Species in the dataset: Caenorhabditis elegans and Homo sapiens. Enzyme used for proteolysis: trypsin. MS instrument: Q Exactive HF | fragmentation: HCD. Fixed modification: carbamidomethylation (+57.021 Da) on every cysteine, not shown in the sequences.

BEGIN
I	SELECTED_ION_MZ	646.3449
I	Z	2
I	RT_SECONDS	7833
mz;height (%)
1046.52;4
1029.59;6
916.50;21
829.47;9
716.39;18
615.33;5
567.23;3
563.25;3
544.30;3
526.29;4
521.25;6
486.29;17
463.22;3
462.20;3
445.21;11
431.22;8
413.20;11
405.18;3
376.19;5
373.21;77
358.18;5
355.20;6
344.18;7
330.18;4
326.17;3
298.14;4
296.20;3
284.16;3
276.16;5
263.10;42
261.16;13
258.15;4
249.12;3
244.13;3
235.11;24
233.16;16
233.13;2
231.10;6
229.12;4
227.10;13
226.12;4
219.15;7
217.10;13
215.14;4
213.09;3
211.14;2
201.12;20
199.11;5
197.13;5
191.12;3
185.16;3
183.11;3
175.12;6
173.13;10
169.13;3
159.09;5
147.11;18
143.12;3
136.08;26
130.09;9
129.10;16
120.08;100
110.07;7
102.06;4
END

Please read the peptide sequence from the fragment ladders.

The uncharged mass of the precursor at m/z 646.3449 (2+) is 1290.675 Da.

y ladder, starting at 19.018 for water plus a proton, read from the C-terminus:
y1 147.11: +128.09 = K
y2 276.16: +129.05 = E
y3 373.21: +97.05 = P
y4 486.29: +113.08 = L/I
y5 615.33: +129.04 = E
y6 716.39: +101.06 = T
y7 829.47: +113.08 = L/I
y8 916.50: +87.03 = S
y9 1029.59: +113.09 = L/I
The gap from the last y ion to the whole peptide (MH+) is 262.09, which corresponds to a gap that may be D + F, or M + M (this step gives no order)

From a start of one proton (1.007), the b ions read from the N-terminal end:
b2 263.10: +262.09 = a gap that may be D + F, or M + M (this step gives no order)
b3 376.19: +113.09 = L/I
b4 463.22: +87.03 = S

Sequence with mass gaps: [262.09]LSLTELPEK. Each L may be isoleucine.

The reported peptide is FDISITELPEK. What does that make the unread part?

262.09 = FD (calculated 262.095)
Whole peptide: calculated 1290.671 Da, measured 1290.675.

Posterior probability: 0.99
Peak assignments: y1 +K 147.11; y2 +E 276.16; y3 +P 373.21; y4 +L 486.29; y5 +E 615.33; y6 +T 716.39; y7 +I 829.47; y8 +S 916.50; y9 +I 1029.59; b2 +FD 263.10; b3 +I 376.19; b4 +S 463.22; y1-H2O 129.10; y1-NH3 130.09; y2-H2O 258.15; y3-H2O 355.20; b4-H2O 445.21; a2 235.11; internal IS-CO 173.13; internal IS-H2O 183.11; internal IT-H2O 197.13; internal PE-CO 199.11; internal IS 201.12; internal LP 211.14; internal TE-H2O 213.09; internal IT 215.14; internal PE 227.10; internal DI 229.12; internal TE 231.10; internal ITE-H2O 326.17; internal ITE 344.18; internal SITE 431.22; E immonium 102.06; F immonium 120.08